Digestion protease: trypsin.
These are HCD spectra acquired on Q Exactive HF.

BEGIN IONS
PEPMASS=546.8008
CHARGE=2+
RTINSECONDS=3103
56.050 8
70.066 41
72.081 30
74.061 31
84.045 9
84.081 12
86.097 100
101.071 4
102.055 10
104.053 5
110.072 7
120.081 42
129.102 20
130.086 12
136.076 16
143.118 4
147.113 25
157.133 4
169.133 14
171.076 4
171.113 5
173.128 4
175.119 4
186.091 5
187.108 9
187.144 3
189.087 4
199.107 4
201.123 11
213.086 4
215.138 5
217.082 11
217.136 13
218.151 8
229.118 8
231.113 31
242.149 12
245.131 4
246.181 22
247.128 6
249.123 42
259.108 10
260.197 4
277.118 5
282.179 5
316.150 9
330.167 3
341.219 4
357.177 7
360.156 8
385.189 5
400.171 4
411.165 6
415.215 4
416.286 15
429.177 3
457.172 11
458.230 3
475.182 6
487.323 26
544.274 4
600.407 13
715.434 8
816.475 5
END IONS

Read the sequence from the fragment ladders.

The neutral mass of the precursor (m/z 546.8008, 2+) is 1091.587 Da.

y series (read from the C-terminus; start 19.018, water plus a proton):
y1 147.113: +128.095 = K
y2 246.181: +99.068 = V
y4 416.286: +170.105 = a gap consistent with A + V, or G + L/I
y5 487.323: +71.037 = A
y6 600.407: +113.084 = L/I
y7 715.434: +115.027 = D
y8 816.475: +101.041 = T
Whole peptide (MH+) minus the last y ion: 276.12 = a gap consistent with E + F

From these steps alone: (276.12 Da)TDLA(170.105 Da)VK. Any L could be I.

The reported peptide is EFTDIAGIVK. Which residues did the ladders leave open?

276.12 = EF (calculated 276.111)
170.105 = GI (calculated 170.106)
Peptide mass: 1091.586 Da (calculated).

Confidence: 0.99
Matched peaks: imm(L/I) 86.10, a2 249.12, imm(F) 120.08, imm(T) 74.06, imm(V) 72.08, y5 487.32, y1 147.11, y2 246.18, y1-H2O 129.10, y4 416.29, y6 600.41, y1-NH3 130.09, imm(K-NH3) 84.08, int IAG 242.15, int TD 217.08, int DI-CO 201.12, a1 102.06, b2-H2O 259.11, imm(E-H2O) 84.05, y7 715.43, b3-H2O 360.16, int DI 229.12, int DIAG 357.18, b4-H2O 475.18, b2 277.12, int GI 171.11, y8 816.48, int AGIV 341.22, int GI-CO 143.12, int TD-CO 189.09, int TDI 330.17